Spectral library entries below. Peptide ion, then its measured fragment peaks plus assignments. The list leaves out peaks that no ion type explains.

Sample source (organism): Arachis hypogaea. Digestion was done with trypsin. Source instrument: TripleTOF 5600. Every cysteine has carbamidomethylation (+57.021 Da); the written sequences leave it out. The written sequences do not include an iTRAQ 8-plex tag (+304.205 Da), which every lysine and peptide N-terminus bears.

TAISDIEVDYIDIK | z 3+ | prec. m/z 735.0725
	136.073 = 56.3% = imm(Y)
	243.132 = 6.8% = int. IE
	251.102 = 12.9% = int. DY-28
	279.098 = 4.0% = int. DY
	388.246 = 14.4% = y4-17^2
	406.257 = 12.4% = b1
	445.193 = 4.2% = int. SDIE
	449.306 = 3.8% = a2
	451.315 = 44.6% = y1
	459.290 = 7.3% = b2-18
	477.295 = 30.3% = b2
	478.285 = 3.9% = y5^2
	562.382 = 5.5% = a3
	564.409 = 23.1% = y2
	590.383 = 26.3% = b3
	677.421 = 6.3% = b4
	679.428 = 28.0% = y3
	774.432 = 4.4% = b5-18
	792.441 = 100.0% = b5
	792.526 = 8.3% = y4
	905.529 = 15.7% = b6
	1006.574 = 5.0% = a7
	1034.557 = 15.9% = b7
	1070.612 = 5.2% = y6
	1248.665 = 16.9% = b9
Chance of being right: 0.99

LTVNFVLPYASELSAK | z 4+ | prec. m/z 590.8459
	332.161 = 28.7% = int. PYA
	418.294 = 49.3% = b1
	451.316 = 59.8% = y1
	496.300 = 18.6% = y7-18^2
	501.334 = 41.2% = b2-18
	505.328 = 73.7% = y2-17
	519.342 = 32.1% = b2
	522.356 = 43.8% = y2
	600.398 = 11.9% = b3-18
	609.385 = 70.0% = y3
	618.412 = 29.4% = b3
	722.458 = 14.2% = y4
	732.461 = 100.0% = b4
	851.521 = 11.5% = y5
	879.528 = 58.5% = b5
	938.556 = 8.3% = y6
	978.591 = 28.0% = b6
	1091.678 = 21.4% = b7
	1269.695 = 8.6% = y9
Chance of being right: 0.99

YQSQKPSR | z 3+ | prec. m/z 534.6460
	158.090 = 3.2% = y1-17
	245.120 = 4.8% = y2-17
	305.210 = 9.8% = tag ion
	342.175 = 14.6% = y3-17
	359.201 = 17.5% = y3
	440.276 = 6.4% = a1
	468.276 = 20.4% = b1
	568.339 = 3.2% = a2
	596.339 = 4.6% = b2
	683.369 = 4.9% = b3
	791.506 = 3.4% = y4
	811.419 = 3.2% = b4
	1006.594 = 6.6% = y6
	1134.665 = 5.3% = y7
	1243.713 = 6.0% = b5
	1601.912 = 100.0% = prec
Chance of being right: 0.99

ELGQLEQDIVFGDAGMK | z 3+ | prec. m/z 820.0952
	305.211 = 44.8% = tag ion
	434.250 = 47.5% = b1
	451.316 = 100.0% = y1
	732.418 = 67.5% = b4
	845.491 = 63.9% = b5
	974.549 = 36.8% = b6
	1029.529 = 34.2% = y7
	1128.609 = 31.3% = y8
	1217.652 = 49.9% = b8
	1429.781 = 32.4% = b10
Chance of being right: 0.98